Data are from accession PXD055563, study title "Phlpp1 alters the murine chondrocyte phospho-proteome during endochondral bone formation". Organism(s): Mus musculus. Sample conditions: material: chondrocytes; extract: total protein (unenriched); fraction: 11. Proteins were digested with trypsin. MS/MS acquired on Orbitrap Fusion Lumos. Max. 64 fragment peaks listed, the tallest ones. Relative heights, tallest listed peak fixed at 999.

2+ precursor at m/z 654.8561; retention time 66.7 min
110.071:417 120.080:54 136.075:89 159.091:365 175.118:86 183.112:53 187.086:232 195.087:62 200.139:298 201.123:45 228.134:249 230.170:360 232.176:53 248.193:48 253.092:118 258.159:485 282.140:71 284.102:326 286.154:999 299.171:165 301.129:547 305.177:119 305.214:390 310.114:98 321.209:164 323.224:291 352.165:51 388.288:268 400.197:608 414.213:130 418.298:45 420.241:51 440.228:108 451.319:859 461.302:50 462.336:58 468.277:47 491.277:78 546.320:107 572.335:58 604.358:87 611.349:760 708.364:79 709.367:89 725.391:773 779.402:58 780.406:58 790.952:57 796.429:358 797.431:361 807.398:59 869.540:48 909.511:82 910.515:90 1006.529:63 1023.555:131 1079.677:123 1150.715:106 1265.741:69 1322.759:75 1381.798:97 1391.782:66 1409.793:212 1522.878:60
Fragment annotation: y1 451.319, y2 611.349, y3 725.391, y4 796.429, y5 909.511, y6 1023.555, b2 286.154, b3 400.197, y3-NH3 708.364, y4-NH3 779.402, y6-NH3 1006.529, a2 258.159, NL-CO internal 200.139, NL internal 228.134, NLA internal 299.171, WN internal 301.129, WNL internal 414.213, imm. W 159.091, cleaved tag 305.214, y4-NH3 iso1 780.406, y4 iso1 797.431, y5 iso1 910.515
Best match: VWNLANC(+57.02)K(+304.21) 0.99
Protein's organism: Mus musculus
Observed mass: 1307.698 Da
Order not shown by the fragments: V1-W2